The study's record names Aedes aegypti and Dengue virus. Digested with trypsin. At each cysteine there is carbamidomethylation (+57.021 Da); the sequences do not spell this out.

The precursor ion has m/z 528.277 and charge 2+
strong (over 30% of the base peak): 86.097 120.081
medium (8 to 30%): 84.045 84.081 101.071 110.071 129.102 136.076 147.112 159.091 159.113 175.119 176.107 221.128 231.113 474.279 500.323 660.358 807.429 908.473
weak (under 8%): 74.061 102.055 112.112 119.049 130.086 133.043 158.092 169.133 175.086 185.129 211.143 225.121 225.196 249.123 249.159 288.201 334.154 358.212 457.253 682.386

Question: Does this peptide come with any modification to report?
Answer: No, there is none to report.

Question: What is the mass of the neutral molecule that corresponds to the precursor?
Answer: Taking the proton mass 1.00728 off the m/z and then multiplying by 2 gives 1054.539 Da.

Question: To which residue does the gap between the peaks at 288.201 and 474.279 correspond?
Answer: They sit 186.078 apart, and that matches tryptophan (W) (residue mass 186.079).

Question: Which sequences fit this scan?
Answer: FTFWWLR [very high, 99%]

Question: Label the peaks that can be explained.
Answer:
175.119	y1
288.201	y2
474.279	y3
660.358	y4
807.429	y5
908.473	y6
249.123	b2
158.092	y1-NH3
457.253	y3-NH3
231.113	b2-H2O
221.128	a2
334.154	int(FW)
74.061	imm T
86.097	imm L/I
120.081	imm F
159.091	imm W

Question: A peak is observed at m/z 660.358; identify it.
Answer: The signal at m/z 660.358 corresponds to y4, namely the last 4 residues (WWLR), charge 1+.

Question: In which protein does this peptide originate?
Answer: Uncharacterized protein (5578720, A0A6I8U6S8, Aedes aegypti), residues 32 to 38.

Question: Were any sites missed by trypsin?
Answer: The peptide contains none.